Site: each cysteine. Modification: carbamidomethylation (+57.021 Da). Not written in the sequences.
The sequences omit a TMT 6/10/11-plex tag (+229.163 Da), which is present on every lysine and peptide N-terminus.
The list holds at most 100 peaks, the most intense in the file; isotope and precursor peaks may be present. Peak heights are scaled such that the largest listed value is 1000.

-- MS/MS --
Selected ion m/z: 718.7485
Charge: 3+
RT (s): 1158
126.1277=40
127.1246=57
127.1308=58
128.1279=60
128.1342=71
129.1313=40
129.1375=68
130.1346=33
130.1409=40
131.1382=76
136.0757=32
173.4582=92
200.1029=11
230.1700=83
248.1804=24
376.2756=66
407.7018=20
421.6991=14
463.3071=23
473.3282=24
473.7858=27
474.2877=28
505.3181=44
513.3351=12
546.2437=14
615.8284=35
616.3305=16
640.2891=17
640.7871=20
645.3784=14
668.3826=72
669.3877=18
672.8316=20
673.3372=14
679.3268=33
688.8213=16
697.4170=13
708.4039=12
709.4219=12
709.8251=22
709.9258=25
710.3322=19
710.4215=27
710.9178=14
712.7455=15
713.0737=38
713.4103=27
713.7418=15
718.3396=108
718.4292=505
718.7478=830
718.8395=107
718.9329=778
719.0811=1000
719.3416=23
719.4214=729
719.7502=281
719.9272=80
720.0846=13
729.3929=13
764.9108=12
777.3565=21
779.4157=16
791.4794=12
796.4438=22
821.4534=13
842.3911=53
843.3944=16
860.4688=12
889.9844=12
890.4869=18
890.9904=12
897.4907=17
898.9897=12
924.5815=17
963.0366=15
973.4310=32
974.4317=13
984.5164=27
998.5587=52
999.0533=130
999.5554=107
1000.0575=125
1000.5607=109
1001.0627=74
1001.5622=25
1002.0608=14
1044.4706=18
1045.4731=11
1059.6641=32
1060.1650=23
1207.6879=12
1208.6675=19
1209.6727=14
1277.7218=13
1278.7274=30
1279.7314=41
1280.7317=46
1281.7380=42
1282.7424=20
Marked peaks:
719.0811  prec^3+ 13C
718.7478  prec^3+
719.4214  prec^3+ 13C2
719.7502  prec^3+ 13C3
230.1700  whole tag
131.1382  reporter
128.1342  reporter
129.1375  reporter
376.2756  y(1)
128.1279  reporter
127.1308  reporter
127.1246  reporter
126.1277  reporter
130.1409  reporter
129.1313  reporter
713.0737  prec-NH3^3+
615.8284  b(6)^2+
130.1346  reporter
136.0757  immonium Y
713.4103  prec-NH3^3+ 13C
890.4869  b(11)^2+ 13C
924.5815  y(6)
616.3305  b(6)^2+ 13C
713.7418  prec-NH3^3+ 13C2
712.7455  prec-H2O^3+
729.3929  b(8)^2+
821.4534  b(10)^2+
764.9108  b(9)^2+
513.3351  y(2)
890.9904  b(11)^2+ 13C2
889.9844  b(11)^2+
Shortlist:
  KSQQYDLNALHK with a sodium ion in place of a proton (+21.982 Da); the site is not settled: 0.75
  none of these: 0.25
Observed mass: 2153.224 Da

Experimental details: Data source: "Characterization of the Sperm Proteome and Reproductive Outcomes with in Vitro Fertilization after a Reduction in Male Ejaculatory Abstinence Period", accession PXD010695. This one is from Homo sapiens. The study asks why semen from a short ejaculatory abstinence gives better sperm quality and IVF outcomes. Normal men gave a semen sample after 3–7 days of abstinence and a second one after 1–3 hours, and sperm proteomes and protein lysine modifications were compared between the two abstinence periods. Experimental condition: material: sperm from semen; clinical group: normal. Proteins were proteolysed with trypsin. Spectra were recorded on Orbitrap Fusion using HCD fragmentation.